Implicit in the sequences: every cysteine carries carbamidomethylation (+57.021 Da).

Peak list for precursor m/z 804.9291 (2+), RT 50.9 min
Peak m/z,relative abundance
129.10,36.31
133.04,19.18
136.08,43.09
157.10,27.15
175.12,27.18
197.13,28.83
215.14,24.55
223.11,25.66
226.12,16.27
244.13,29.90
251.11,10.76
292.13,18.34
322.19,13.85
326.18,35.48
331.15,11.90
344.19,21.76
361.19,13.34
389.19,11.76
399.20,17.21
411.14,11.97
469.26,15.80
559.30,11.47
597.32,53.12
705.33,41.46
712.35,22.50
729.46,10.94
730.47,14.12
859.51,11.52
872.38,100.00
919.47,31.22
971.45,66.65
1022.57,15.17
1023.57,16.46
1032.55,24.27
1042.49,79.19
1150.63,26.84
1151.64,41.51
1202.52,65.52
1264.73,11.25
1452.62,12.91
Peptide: AYGATLILTPGSEGMK
Confidence: 0.85
Also possible: none of these [0.15]
Mods: none
Molecular formula: C71H117N17O23S
Calculated monoisotopic mass: 1607.8229 Da
Precursor mass error: +12.9 ppm
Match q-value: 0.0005
From protein: Cysteine synthase (cysK, A0AAW8R609)
Organism: Carnobacterium divergens
Precursor neutral mass: 1607.844 Da
Order taken from the database: A1-G3, A4-L6, L8-T9, P10-K16
Peak identities: y7+ (705.33), y9+ (919.47), y10+ (1032.55), b3+ (292.13), b6-H2O+ (559.30), imm(Y) (136.08)

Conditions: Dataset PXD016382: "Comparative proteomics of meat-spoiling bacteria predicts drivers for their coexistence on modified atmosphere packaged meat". Sample details: material: bacterial cells; medium: meat simulation medium; time: exponential growth phase. The digest was prepared with trypsin. Instrument used: Q Exactive HF-X. Fragmentation used: HCD.